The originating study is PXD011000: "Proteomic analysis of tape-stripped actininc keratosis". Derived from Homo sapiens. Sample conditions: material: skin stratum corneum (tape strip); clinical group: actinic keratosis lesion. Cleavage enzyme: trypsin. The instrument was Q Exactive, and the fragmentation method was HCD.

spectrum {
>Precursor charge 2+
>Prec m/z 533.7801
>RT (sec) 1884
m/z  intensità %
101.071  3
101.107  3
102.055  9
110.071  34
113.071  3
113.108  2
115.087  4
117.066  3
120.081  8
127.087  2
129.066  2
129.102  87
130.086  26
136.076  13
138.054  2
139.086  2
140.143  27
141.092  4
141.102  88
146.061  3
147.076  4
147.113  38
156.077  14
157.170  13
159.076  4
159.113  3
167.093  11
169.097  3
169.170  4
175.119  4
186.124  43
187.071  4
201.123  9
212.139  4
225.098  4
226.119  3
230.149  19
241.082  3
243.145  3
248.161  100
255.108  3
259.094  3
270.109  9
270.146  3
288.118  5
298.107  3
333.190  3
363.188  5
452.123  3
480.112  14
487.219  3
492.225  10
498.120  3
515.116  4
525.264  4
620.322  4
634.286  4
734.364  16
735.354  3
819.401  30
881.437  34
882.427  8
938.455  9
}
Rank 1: [Carbamidomethyl]-KFNKEDTK
Confidence in the match: leaning
Close rivals: K[Carbamidomethyl]FNKEDTK, doubtful
Localization is not certain.
Source protein: Serpin B3 (SERPINB3, P29508)
Peak labels, taking the likeliest candidate: Imm-K 101.107; Imm-E 102.055; Imm-F 120.081; y1-18 129.102; y1-17 130.086; y1 147.113; b1 186.124; y2-18 230.149; int. NK 243.145; y2 248.161; b2 333.190; y3 363.188; int. NKED 487.219; y4 492.225; parent-17^2+ 525.264; y5 620.322; y6 734.364; b6 819.401; y7 881.437